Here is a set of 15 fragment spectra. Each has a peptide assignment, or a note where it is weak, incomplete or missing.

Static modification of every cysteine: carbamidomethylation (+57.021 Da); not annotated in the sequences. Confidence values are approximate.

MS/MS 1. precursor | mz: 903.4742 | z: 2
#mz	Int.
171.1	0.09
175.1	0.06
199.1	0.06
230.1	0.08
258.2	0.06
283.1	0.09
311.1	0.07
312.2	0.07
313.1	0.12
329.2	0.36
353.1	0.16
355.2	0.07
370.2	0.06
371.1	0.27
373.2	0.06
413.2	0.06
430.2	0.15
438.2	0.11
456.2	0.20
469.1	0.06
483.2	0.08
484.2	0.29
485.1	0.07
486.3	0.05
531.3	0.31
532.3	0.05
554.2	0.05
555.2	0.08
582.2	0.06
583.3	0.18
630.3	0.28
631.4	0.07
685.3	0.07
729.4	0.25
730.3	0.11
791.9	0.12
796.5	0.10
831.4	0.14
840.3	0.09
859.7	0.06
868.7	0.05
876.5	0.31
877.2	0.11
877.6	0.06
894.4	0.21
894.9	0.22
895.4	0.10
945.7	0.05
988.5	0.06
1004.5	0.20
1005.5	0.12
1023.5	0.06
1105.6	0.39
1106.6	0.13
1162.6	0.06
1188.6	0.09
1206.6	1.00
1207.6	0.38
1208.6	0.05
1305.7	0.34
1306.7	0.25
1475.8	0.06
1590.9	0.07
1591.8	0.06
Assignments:
175.1: y1
199.1: b2-NH3
311.1: y3-H2O
313.1: b3-H2O
329.2: y3
370.2: b4-H2O
371.1: b4-NH3
413.2: y4-NH3
430.2: y4
483.2: b5-H2O
484.2: b5-NH3
485.1: b5-NH3 13C
531.3: y5
532.3: y5 13C
582.2: b6-H2O
583.3: b6-NH3
630.3: y6
631.4: y6 13C
729.4: y7
730.3: y7 13C
876.5: y8
894.4: precursor-H2O²⁺
1004.5: y9
1005.5: y9 13C
1105.6: y10
1106.6: y10 13C
1188.6: y11-H2O
1206.6: y11
1207.6: y11 13C
1305.7: y12
1306.7: y12 13C
1475.8: y14
1590.9: y15
1591.8: y15 13C
Assignment: QSN(deam)GLVTTQFVVTTPGR (prob. 90%)
Error: +1.1 ppm; Matched intensity: 71%; Cleavages seen: 13 of 16; Order taken from the database: Q1-S2, G4-L5, P15-G16

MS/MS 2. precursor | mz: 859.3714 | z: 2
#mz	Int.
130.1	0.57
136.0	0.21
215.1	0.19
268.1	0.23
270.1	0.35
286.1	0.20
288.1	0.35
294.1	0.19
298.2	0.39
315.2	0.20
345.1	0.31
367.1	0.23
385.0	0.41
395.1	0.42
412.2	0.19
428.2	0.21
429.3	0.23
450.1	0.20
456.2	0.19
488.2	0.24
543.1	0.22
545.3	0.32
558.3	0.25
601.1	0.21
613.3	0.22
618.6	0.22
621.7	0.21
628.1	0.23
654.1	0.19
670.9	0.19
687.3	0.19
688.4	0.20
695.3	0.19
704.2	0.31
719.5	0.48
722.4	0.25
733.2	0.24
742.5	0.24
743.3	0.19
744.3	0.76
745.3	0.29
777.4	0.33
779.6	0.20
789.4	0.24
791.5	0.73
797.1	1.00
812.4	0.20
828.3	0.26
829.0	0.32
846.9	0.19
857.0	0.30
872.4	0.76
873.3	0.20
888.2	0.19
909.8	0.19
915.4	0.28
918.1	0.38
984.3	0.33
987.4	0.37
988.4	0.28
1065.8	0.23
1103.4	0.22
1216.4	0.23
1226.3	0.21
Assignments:
136.0: Imm-Y
288.1: a2
294.1: y2
298.2: b2-H2O
385.0: b3-H2O
395.1: y3
558.3: y4
687.3: y5
828.3: b7-H2O
872.4: y7
873.3: y7 13C
987.4: y8
988.4: y8 13C
1216.4: y10
Assignment: EWSVNDN(deam)GQEYTFK (prob. 95%)
Error: +0.9 ppm; Matched intensity: 24%; Cleavages seen: 7 of 13; Order taken from the database: E1-V4, N5-D6, G8-Q9, F13-K14

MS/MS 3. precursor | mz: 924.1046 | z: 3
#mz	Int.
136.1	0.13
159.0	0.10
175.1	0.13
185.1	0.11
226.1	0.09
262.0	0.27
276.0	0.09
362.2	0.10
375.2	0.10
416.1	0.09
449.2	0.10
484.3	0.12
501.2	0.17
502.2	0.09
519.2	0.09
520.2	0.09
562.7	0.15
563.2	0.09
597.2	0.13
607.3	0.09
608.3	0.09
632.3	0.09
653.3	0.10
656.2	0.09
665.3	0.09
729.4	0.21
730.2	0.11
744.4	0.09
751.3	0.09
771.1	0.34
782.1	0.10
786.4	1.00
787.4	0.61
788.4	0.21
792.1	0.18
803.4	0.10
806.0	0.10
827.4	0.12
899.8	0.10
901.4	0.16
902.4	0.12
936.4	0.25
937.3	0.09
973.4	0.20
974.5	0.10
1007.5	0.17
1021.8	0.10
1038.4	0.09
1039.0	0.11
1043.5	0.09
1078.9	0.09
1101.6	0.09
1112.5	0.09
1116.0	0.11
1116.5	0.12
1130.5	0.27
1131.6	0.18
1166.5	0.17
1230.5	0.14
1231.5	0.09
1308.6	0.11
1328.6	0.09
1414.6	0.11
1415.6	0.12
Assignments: -
Assignment: no reliable match

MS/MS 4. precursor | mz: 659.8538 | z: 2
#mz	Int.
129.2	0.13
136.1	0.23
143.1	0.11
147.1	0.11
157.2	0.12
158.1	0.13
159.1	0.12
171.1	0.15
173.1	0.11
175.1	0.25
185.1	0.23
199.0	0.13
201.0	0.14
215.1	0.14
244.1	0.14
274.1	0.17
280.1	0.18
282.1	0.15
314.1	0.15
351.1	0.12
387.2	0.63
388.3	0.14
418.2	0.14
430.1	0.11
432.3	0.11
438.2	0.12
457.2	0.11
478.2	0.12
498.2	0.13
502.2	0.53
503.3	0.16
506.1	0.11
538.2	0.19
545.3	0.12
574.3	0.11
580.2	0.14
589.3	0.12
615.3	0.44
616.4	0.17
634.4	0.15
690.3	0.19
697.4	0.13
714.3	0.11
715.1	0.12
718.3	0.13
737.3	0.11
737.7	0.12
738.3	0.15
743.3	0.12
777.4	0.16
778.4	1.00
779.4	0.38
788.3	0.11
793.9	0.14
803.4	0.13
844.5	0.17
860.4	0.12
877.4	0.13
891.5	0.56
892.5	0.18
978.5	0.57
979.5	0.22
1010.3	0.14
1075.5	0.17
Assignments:
136.1: Imm-Y
158.1: y1-NH3
175.1: y1
244.1: b3
274.1: y2
387.2: y3
388.3: y3 13C
502.2: y4
503.3: y4 13C
615.3: y5
616.4: y5 13C
778.4: y6
779.4: y6 13C
891.5: y7
892.5: y7 13C
978.5: y8
979.5: y8 13C
1075.5: y9
Assignment: AGDPSLYLN(deam)LVR (prob. 98%)
Error: +0.1 ppm; Matched intensity: 50%; Cleavages seen: 9 of 11; Order taken from the database: A1-D3

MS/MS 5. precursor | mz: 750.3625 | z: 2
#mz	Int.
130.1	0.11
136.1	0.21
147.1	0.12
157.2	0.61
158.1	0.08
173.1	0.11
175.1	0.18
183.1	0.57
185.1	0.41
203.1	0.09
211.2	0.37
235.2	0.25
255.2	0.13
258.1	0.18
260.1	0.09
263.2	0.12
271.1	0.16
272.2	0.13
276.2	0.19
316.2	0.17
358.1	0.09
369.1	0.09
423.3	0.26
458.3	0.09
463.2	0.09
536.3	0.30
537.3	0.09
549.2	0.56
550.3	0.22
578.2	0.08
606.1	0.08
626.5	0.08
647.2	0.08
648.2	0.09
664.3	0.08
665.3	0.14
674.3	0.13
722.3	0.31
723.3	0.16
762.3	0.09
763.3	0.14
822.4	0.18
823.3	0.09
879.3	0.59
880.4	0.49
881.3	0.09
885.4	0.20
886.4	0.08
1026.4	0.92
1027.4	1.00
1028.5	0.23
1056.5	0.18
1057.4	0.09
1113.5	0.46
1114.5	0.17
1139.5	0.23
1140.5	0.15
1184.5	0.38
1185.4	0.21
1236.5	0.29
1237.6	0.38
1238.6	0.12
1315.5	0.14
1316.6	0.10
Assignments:
157.2: y1-H2O
175.1: y1
235.2: a2
255.2: y2-NH3
263.2: b2
272.2: y2
369.1: y3-H2O
550.3: y4
647.2: y5-H2O
648.2: y5-NH3
665.3: y5
823.3: y7
880.4: y8
881.3: y8 13C
1027.4: y9
1028.5: y9 13C
1113.5: b10
1114.5: b10 13C
1237.6: y11
1238.6: y11 13C
Assignment: YVPLFGASDYN(deam)PR (prob. 60%); alternatively another sequence or form (prob. 40%)

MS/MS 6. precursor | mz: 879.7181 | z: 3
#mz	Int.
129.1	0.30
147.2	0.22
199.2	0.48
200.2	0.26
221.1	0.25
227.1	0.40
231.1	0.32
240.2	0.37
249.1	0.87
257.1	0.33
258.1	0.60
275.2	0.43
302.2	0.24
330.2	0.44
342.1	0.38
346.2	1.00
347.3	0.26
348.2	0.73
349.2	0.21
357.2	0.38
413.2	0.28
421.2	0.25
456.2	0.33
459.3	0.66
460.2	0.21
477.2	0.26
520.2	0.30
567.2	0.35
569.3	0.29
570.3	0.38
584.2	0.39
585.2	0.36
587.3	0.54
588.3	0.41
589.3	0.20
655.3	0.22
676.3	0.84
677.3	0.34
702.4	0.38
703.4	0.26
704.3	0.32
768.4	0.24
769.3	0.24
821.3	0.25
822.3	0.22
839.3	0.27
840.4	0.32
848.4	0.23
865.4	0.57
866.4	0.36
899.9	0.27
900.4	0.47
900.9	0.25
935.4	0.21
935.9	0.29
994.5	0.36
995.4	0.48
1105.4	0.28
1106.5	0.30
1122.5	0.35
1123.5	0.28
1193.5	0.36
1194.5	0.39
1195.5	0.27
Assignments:
129.1: y1-H2O
147.2: y1
221.1: a2
249.1: b2
257.1: y2-H2O
275.2: y2
330.2: b3-H2O
346.2: y3
348.2: b3
459.3: y4
460.2: y4 13C
477.2: b4
569.3: y5-H2O
587.3: y5
702.4: y6
768.4: b6
821.3: b7-H2O
839.3: b7
848.4: y7-NH3
865.4: y7
866.4: y7 13C
900.4: y15²⁺
935.9: y16²⁺
994.5: y8
1105.4: y9-NH3
1122.5: y9
1123.5: y9 13C
1193.5: y10
Assignment: M(ox)TVEQYAPEDNQAQEYDQLAQK with a sodium ion in place of a proton (+21.982 Da) (unlocalised) (prob. 90%)

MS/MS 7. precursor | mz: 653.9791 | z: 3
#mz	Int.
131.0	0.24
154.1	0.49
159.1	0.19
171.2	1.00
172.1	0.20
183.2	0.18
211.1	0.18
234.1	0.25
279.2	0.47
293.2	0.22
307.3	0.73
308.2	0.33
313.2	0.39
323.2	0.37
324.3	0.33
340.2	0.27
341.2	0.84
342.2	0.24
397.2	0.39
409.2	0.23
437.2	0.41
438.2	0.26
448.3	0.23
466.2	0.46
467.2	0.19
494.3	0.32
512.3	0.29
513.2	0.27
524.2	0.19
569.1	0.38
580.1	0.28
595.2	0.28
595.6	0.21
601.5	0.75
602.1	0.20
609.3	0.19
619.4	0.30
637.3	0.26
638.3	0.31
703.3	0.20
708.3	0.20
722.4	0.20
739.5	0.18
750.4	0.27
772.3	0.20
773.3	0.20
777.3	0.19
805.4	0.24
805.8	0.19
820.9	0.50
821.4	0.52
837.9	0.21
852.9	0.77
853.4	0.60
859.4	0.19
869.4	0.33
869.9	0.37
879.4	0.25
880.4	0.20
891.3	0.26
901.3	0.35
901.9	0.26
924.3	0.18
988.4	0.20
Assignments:
131.0: a2
159.1: b2
234.1: y2
397.2: y3
466.2: b5
467.2: b5 13C
512.3: y4
595.2: b6
772.3: y6
773.3: b14-H2O²⁺
852.9: y14²⁺
901.3: y7
901.9: y15²⁺
Assignment: GTPPLESLLEELM(ox)DYSK plus a sodium ion in place of a proton (+21.982 Da), site not determined (prob. 90%)

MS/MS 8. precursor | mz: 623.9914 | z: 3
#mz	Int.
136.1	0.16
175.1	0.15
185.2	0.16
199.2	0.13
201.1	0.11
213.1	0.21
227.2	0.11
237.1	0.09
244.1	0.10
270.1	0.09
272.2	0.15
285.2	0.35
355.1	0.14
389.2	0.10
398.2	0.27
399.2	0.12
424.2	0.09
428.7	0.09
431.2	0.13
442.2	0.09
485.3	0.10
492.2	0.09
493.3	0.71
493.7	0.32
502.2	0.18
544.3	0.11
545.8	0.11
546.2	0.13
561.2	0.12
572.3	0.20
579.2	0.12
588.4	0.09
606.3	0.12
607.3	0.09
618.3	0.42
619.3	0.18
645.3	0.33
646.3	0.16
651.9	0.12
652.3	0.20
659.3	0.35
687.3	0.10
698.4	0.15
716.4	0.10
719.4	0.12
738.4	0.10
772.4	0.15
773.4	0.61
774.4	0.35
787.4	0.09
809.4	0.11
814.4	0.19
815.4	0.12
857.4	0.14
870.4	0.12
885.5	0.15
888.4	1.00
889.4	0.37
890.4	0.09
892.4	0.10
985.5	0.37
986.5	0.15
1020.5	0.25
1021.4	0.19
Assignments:
136.1: Imm-Y
175.1: y1
285.2: b2 or y2-H2O
398.2: b3
431.2: y3
492.2: b9²⁺
493.3: y9²⁺
544.3: y4
561.2: b4
645.3: y5
646.3: y5 13C
687.3: a6
716.4: y6
773.4: y7
774.4: y7 13C
814.4: b7
815.4: b7 13C
885.5: b8
888.4: y8
889.4: y8 13C
985.5: y9
986.5: y9 13C
Assignment: FHIYGPVAPN(deam)GATIQQR (prob. 99%)
Error: -0.5 ppm; Matched intensity: 50%; Cleavages seen: 11 of 16; Order taken from the database: F1-I3, G5-V7

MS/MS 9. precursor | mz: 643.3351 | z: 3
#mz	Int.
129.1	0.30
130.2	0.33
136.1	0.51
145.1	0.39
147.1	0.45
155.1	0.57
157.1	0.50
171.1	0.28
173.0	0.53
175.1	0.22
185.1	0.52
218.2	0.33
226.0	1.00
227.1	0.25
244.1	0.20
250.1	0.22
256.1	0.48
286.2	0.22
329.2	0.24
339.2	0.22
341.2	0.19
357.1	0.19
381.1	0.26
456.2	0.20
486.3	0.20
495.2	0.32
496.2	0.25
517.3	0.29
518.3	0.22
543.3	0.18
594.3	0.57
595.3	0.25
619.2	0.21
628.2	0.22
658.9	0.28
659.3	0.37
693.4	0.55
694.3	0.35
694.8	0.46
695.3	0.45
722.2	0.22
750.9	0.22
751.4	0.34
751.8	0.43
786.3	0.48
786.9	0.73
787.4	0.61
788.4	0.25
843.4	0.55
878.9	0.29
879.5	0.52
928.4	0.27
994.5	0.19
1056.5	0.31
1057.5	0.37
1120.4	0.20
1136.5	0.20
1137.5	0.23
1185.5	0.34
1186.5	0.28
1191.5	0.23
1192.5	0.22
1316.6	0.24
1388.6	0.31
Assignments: -
Assignment: unassigned

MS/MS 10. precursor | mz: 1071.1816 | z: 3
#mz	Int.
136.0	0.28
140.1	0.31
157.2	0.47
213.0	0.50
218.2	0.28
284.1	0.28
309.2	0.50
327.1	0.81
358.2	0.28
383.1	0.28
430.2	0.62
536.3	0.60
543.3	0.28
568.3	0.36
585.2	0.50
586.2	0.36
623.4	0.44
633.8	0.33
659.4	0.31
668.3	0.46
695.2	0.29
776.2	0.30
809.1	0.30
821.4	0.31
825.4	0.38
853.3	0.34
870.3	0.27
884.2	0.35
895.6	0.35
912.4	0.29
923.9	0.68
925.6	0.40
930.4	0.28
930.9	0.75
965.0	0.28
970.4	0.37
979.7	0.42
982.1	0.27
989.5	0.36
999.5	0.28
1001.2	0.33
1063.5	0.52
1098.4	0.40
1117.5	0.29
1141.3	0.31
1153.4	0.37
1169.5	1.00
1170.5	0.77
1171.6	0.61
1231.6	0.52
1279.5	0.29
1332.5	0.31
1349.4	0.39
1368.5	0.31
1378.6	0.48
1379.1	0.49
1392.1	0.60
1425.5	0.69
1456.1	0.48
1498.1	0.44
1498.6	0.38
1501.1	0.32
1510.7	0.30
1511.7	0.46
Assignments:
136.0: Imm-Y
213.0: b2
218.2: y2
383.1: b4
430.2: y4
585.2: b11²⁺
633.8: b12²⁺
659.4: y6
989.5: y9
1098.4: b10
1169.5: b11
1170.5: b11 13C
1368.5: y12
1392.1: b25²⁺
1425.5: y13
1498.1: b27²⁺
1510.7: b14
Assignment: IVIGEGERDEAPMLYIGEEVGICTQPDAK, carrying a sodium ion in place of a proton (+21.982 Da) at an undetermined site (prob. 40%); alternatively another sequence or form (prob. 60%)

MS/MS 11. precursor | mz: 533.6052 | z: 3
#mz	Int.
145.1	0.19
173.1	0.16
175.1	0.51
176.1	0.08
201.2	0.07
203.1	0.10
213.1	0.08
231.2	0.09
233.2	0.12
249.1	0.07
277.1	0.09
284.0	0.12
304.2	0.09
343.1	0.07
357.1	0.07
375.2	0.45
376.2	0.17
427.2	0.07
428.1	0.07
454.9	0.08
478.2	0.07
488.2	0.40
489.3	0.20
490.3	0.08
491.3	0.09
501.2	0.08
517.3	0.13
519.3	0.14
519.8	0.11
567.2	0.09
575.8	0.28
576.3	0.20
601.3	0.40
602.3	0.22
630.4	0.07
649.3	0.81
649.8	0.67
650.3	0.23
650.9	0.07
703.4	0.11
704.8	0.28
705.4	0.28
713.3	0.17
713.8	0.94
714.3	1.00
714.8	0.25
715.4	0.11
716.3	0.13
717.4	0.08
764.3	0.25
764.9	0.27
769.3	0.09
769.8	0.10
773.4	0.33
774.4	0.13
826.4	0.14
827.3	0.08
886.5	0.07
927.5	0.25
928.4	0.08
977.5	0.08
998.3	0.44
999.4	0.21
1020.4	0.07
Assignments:
145.1: a2
173.1: b2
175.1: y1
284.0: b3-H2O
304.2: y2
375.2: y3
488.2: y4
519.3: y9²⁺
575.8: y10²⁺
601.3: y5
649.3: y11²⁺
713.3: b6
714.3: y12²⁺
716.3: y6
764.9: y13²⁺
773.4: y7
774.4: y7 13C
826.4: b7
827.3: b7 13C
886.5: y8
998.3: b9
999.4: b9 13C
1020.4: y9-NH3
Assignment: ATEFIEIGDIIAER, carrying a sodium ion in place of a proton (+21.982 Da) at an undetermined site (prob. 90%)

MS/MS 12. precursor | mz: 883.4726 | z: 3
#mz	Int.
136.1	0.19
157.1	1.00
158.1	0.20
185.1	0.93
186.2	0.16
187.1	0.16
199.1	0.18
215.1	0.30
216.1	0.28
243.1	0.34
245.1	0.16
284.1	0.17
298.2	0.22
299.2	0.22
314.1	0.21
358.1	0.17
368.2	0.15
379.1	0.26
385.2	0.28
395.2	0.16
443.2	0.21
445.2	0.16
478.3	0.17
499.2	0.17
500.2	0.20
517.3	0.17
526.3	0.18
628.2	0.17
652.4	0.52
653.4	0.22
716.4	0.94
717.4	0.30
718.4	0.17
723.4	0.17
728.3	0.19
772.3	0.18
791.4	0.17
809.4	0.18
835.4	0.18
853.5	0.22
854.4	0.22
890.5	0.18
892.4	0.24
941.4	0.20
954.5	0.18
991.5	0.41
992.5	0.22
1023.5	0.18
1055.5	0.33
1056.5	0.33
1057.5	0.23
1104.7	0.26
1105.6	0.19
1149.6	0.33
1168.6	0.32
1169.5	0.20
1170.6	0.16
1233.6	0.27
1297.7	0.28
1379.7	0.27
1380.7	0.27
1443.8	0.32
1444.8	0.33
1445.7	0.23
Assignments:
136.1: Imm-Y
157.1: a2
185.1: b2
298.2: b3
628.2: b6
716.4: y6
717.4: y6 13C
772.3: y13²⁺
853.5: y7
954.5: y8
1055.5: y9
1168.6: y10
1169.5: y10 13C
1297.7: y11
1444.8: y12
1445.7: y12 13C
Assignment: AILENSVSQYVFQ(deam)LTTHPM(ox)LLVK (prob. 85%); alternatively AILEN(deam)SVSQYVFQLTTHPM(ox)LLVK (prob. 10%)
The doubt is over which residue is modified.
Error: +1.1 ppm; Matched intensity: 36%; Cleavages seen: 11 of 22; Order taken from the database: A1-I2, E4-S6, V7-Y10, P18-K23

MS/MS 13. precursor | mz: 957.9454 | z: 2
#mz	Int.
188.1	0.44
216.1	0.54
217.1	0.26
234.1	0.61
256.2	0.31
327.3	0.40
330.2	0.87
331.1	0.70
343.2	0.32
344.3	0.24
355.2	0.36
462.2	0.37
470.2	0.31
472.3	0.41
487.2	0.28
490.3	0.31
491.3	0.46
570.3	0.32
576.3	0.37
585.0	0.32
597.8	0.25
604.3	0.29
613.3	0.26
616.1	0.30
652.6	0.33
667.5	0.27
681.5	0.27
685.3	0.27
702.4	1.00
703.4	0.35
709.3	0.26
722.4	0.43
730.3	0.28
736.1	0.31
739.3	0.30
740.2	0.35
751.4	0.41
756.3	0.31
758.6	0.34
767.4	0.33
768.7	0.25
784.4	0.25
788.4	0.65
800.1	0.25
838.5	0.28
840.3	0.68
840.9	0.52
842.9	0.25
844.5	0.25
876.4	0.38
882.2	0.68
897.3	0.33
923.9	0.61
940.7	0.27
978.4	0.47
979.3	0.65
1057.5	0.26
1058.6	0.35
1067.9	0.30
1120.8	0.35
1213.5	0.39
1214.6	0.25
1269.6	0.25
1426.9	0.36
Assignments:
234.1: y2
472.3: b4-H2O
487.2: y5-NH3
490.3: b4
604.3: b5
685.3: y7-NH3
702.4: y7
703.4: y7 13C
767.4: b6
784.4: b16²⁺
838.5: b7
1213.5: b12
1214.6: b12 13C
Assignment: FDKVNYAGSSGSPTGVNTN (prob. 90%)
Error: +0.4 ppm; Matched intensity: 21%; Cleavages seen: 7 of 18; Specificity: one end was not made by the enzyme; Order taken from the database: F1-V4, G8-S12, P13-V16, T18-N19

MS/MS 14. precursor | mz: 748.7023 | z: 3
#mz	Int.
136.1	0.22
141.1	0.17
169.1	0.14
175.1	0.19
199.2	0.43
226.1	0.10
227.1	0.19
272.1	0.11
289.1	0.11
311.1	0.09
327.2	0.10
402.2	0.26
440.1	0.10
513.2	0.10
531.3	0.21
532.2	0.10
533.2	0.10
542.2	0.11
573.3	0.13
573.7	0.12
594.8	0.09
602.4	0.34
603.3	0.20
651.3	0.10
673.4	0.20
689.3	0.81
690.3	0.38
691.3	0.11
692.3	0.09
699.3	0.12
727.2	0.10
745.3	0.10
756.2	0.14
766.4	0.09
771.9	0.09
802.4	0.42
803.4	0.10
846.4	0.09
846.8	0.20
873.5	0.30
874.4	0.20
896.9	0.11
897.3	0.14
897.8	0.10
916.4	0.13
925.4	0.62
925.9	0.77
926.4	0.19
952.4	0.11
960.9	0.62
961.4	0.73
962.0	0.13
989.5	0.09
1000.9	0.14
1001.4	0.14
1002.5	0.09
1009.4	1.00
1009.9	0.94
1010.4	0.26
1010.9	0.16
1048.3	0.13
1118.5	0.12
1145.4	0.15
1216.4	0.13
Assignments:
136.1: Imm-Y
175.1: y1
199.2: a2
227.1: b2
272.1: y2-NH3
289.1: y2
402.2: y3
513.2: y4-H2O
531.3: y4
532.2: y4 13C
602.4: y5
689.3: y6
690.3: y6 13C
802.4: y7
803.4: y7 13C
846.8: y15²⁺
873.5: y8
874.4: y8 13C
897.3: y16²⁺
925.9: y17²⁺
961.4: y18²⁺
1009.4: y19²⁺
Assignment: LIPAGTGFNAYEDALSAEINR with a sodium ion in place of a proton (+21.982 Da); the site is not settled (prob. 90%)

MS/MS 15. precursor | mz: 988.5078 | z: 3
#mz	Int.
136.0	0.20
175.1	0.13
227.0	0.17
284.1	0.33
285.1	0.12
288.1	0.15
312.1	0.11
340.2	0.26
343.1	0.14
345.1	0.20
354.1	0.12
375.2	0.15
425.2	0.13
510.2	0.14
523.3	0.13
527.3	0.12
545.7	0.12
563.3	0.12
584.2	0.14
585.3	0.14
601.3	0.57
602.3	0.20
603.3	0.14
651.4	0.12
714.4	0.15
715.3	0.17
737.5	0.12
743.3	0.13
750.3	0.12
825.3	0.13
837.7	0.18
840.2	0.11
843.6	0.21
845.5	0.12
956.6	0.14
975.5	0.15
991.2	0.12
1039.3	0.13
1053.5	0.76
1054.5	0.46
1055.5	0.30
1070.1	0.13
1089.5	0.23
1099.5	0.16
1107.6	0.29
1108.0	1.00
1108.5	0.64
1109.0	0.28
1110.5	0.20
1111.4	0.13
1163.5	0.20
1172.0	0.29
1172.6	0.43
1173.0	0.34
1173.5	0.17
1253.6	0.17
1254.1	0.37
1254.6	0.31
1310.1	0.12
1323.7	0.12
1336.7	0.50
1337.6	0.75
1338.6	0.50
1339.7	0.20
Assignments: -
Assignment: none found

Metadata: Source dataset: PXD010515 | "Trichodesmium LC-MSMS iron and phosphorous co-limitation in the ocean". Sampled organism(s): Trichodesmium erythraeum IMS101. Trichodesmium erythraeum IMS101 was grown under replete, iron-limited, phosphorus-limited and Fe/P co-limited conditions. Cell lines had been selected under 380 or 750 ppm CO2 for about 7 years. The study compares label-free proteomes across nutrient and CO2 treatments with three biological replicates each. Sample details: strain: IMS101. Digested with trypsin. Instrument: Orbitrap Fusion. Fragment masses are of low resolution, good to about 0.5 m/z.